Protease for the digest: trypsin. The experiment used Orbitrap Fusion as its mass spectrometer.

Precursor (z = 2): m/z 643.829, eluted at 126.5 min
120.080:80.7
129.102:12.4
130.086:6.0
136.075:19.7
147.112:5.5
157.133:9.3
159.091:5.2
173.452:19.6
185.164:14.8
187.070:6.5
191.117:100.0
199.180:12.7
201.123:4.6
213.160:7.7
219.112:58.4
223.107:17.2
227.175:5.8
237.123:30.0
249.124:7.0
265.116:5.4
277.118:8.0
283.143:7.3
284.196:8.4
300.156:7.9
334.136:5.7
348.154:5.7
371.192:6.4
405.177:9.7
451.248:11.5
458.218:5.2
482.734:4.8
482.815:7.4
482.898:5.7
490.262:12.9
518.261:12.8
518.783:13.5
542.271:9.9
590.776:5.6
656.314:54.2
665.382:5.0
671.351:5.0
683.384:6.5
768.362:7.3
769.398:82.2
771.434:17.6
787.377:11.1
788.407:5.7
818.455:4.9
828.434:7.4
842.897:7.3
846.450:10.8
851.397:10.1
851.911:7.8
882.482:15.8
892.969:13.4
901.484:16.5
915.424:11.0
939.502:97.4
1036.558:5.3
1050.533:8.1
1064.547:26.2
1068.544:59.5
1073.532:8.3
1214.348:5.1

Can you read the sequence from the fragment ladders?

Precursor at m/z 643.829 and 2+, hence neutral mass 1285.643 Da.

From the C-terminus, the y series, with water plus one proton (19.018) as its origin:
y2 223.107: +204.089 = possibly F + G (order not shown)
y4 542.271: +319.164 = possibly R + Y (order not shown)
y5 656.314: +114.043 = N
y6 769.398: +113.084 = L/I
y7 882.482: +113.084 = L/I
y8 939.502: +57.020 = G
y9 1068.544: +129.042 = E
Last y -> MH+ (whole peptide): 218.11 = possibly A + F (order not shown)

b series, N-terminal residue first, counted from a proton (1.007):
b2 219.112: +218.105 = possibly A + F (order not shown)
b3 348.154: +129.042 = E
b4 405.177: +57.023 = G
b5 518.261: +113.084 = L/I
b 901.484: +383.223 = a gap, left open
b 1064.547: +163.063 = Y
Going from the last b ion to the whole peptide (MH+ minus water): 204.09 = possibly F + G (order not shown)

From b 901.484, y 542.271 and the neutral mass: 156.10 = R

Reading, N- to C-terminus: (218.105 Da)EGLLNRY(204.089 Da) (unresolved stretches are given as masses). Mass does not tell L from I, so L stands for either.

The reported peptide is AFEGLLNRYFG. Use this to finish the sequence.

- AF: calculated 218.106, observed 218.105
- FG: calculated 204.090, observed 204.089
Whole peptide: calculated 1285.646 Da, measured 1285.643.

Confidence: 99%
Fragment matches:
* 191.12 = a2+
* 939.50 = y8+
* 769.40 = y6+
* 120.08 = Imm-F
* 1068.54 = y9+
* 219.11 = b2+
* 656.31 = y5+
* 1064.55 = b9+
* 136.08 = Imm-Y
* 223.11 = y2+
* 901.48 = b8+
* 882.48 = y7+
* 490.26 = a5+
* 518.26 = b5+
* 199.18 = int LL-CO
* 451.25 = b8++
* 542.27 = y4+
* 405.18 = b4+
* 284.20 = int GLL
* 1050.53 = y9-H2O+
* 277.12 = int FE
* 300.16 = int EGL
* 249.12 = int FE-CO
* 187.07 = int EG
* 227.18 = int LL
* 334.14 = int FEG
* 348.15 = b3+
* 1036.56 = a9+